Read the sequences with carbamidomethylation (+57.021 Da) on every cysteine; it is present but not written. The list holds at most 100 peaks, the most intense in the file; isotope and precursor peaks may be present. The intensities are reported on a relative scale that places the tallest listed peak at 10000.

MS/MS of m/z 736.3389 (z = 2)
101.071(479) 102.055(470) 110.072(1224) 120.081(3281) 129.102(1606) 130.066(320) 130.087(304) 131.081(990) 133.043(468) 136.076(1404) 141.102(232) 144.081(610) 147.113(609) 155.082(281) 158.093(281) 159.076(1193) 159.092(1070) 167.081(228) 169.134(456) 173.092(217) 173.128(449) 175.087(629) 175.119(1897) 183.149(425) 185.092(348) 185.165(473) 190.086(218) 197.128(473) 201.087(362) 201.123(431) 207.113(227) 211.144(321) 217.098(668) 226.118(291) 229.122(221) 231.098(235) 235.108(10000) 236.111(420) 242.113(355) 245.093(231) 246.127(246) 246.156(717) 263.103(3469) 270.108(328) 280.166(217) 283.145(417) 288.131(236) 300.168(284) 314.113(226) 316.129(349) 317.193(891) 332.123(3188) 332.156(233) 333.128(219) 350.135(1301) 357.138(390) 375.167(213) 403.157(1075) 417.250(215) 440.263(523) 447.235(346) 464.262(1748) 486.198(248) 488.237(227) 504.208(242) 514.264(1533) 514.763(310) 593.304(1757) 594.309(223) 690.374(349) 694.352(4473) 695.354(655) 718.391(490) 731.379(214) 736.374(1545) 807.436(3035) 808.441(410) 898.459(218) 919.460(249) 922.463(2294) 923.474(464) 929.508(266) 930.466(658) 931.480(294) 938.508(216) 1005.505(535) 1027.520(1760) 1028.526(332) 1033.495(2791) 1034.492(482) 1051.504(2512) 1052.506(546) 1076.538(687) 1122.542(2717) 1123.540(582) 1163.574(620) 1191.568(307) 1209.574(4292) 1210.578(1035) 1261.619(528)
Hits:
#1 DFSAT[Formyl]DLTEFAAR: probable, 90%
Elemental formula: C64H94N16O24 | Theoretical neutral mass: 1470.6627 Da | Intensity explained: 67% | From protein: 3-ketoacyl-CoA thiolase, mitochondrial (Acaa2, Q8BWT1) | Protein positions: 26-38 | Protein's organism: Mus musculus | Order not shown by the fragments: D1-F2
Explained peaks: y1 = 175.119, y2 = 246.156, y3 = 317.193, y4 = 464.262, y5 = 593.304, y6 = 694.352, y7 = 807.436, y8 = 922.463, y9 = 1051.504, y10 = 1122.542, y11 = 1209.574, b2 = 263.103, b3 = 350.135, y1-NH3 = 158.093, y3-NH3 = 300.168, y4-NH3 = 447.235, y9-H2O = 1033.495, y11-H2O = 1191.568, b2-H2O = 245.093, b3-H2O = 332.123, b4-H2O = 403.157, a2 = 235.108, int(SA-CO) = 131.081, int(SA) = 159.076, int(AT[Formyl]-CO) = 173.092, int(AT[Formyl]) = 201.087, int(TE) = 231.098, immonium E = 102.055, immonium F = 120.081, a2 iso1 = 236.111, b3-H2O iso1 = 333.128, y5 iso1 = 594.309, y6 iso1 = 695.354, y7 iso1 = 808.441, y8 iso1 = 923.474, y9-H2O iso1 = 1034.492, y9 iso1 = 1052.506, y10 iso1 = 1123.540, y11 iso1 = 1210.578

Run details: The sample analysed here came from Mus musculus. Sample conditions: genotype: wild type; material: heart; extract: integral membrane fraction (carbonate-extracted); time: adult. Digestion protease: trypsin.